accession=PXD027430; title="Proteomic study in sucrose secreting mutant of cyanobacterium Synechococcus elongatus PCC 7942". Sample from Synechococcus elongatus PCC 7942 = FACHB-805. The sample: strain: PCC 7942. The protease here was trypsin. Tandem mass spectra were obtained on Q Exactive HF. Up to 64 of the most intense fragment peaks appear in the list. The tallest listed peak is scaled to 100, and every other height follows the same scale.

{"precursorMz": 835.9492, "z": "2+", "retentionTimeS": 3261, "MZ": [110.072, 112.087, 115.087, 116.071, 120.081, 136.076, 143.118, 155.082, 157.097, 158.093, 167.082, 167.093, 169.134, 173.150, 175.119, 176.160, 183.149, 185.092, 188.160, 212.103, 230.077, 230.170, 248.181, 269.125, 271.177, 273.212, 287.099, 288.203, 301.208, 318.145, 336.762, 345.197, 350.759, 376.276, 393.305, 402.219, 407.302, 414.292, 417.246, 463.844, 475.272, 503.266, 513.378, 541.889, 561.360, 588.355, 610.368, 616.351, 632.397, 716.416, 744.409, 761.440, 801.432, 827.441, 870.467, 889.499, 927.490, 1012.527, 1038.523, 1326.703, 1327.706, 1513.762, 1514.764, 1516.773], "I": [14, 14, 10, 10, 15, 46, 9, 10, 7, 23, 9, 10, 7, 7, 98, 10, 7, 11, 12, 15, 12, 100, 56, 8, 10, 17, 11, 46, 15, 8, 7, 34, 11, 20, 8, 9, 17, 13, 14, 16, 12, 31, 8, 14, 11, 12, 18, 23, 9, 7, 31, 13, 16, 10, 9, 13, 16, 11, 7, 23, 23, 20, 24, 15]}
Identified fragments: 175.119 y1 +R; 288.203 y2 +L; 417.246 y3 +E; 870.467 y7; 927.490 y8 +G; 1326.703 y12; 345.197 b1 +(tmt)-D; 402.219 b2 +G; 503.266 b3 +T; 616.351 b4 +L; 744.409 b5 +Q; 801.432 b6 +G; 1012.527 b8 +PN; 158.093 y1-NH3; 271.177 y2-NH3; 1038.523 y9-NH3; 475.272 a3; 588.355 a4; 716.416 a5; 827.441 precursor-NH3²⁺; 269.125 int GPN; 112.087 imm. R-NH3; 230.170 cleaved tag; 1327.706 y12+i
Sequence: (tmt)-DGTLQGPNLEELR
Reliability: 99%
Molecular formula: C68[13C]4H120N19[15N]O25
Explained intensity: 51%
Cleavages seen: 10 of 12
From protein: 1-(5-phosphoribosyl)-5-[(5-phosphoribosylamino)methylideneamino] imidazole-4-carboxamide isomerase (hisA, Q8GJM0)
Residues the ladder does not order: P7-N8, L9-E10